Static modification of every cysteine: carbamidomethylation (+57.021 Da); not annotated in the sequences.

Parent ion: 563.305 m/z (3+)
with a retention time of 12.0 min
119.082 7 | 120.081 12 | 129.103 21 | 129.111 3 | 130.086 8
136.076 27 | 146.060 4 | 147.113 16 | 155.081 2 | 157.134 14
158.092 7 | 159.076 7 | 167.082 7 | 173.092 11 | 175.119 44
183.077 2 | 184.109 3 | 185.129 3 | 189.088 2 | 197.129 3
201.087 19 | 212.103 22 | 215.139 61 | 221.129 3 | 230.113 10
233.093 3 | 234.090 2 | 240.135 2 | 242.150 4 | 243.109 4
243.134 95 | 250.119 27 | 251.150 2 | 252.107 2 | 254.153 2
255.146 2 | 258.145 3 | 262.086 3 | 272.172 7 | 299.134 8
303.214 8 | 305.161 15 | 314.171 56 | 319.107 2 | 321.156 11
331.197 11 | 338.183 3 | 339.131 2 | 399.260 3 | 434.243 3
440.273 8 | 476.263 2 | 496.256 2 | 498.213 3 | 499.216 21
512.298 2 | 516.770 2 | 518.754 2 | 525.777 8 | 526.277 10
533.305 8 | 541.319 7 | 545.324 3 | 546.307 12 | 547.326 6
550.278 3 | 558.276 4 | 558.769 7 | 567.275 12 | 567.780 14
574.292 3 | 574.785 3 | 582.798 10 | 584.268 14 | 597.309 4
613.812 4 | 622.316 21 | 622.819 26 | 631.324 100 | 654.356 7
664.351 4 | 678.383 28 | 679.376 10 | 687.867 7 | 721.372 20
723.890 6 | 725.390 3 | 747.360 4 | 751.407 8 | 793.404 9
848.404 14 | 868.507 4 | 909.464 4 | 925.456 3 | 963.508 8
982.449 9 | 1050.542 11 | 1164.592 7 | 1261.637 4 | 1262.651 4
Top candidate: LEAIPNSGLDHTHRK
Confidence: very high
PTMs: none
Chemical formula: C72H118N24O23
Share of listed intensity explained: 59%
Cleavages seen: 12 of 14
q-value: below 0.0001
Neutral mass: 1686.893 Da
Order not shown by the fragments: L1-E2, G8-L9
Peaks accounted for:
147.113: y(1)
303.214: y(2)
440.273: y(3)
541.319: y(4)
678.383: y(5)
793.404: y(6)
963.508: y(8)
1050.542: y(9)
525.777: y(9)^2+
1164.592: y(10)
582.798: y(10)^2+
1261.637: y(11)
631.324: y(11)^2+
687.867: y(12)^2+
243.134: b(2)
314.171: b(3)
725.390: b(7)
574.292: b(11)^2+
129.103: y(1)-18
130.086: y(1)-17
516.770: y(9)-18^2+
622.316: y(11)-18^2+
215.139: a(2)
157.134: int. AI-28
173.092: int. EA-28
183.077: int. EA-18
184.109: int. PN-28
185.129: int. AI
201.087: int. EA
212.103: int. PN
240.135: int. SGL-18
258.145: int. SGL
299.134: int. PNS
584.268: int. PNSGLD
526.277: y(9)^2+ iso1
622.819: y(11)-18^2+ iso1
1262.651: y(11) iso1

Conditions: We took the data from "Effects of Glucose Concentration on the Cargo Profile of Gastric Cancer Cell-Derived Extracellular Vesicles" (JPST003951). Species sampled: Mus musculus. The study asks how glucose availability shapes the cargo of extracellular vesicles released by gastric cancer cells. GAN-KP mouse gastric cancer cells were cultured in normal glucose, high glucose or long-term high glucose (a model of chronic diabetes), and EVs from the conditioned media were profiled by proteomics and transcriptomics. Sample conditions: strain: GAN-KP gastric cancer cells; material: extracellular vesicles from conditioned medium. The proteins were cleaved with trypsin. For these measurements the instrument was Q Exactive.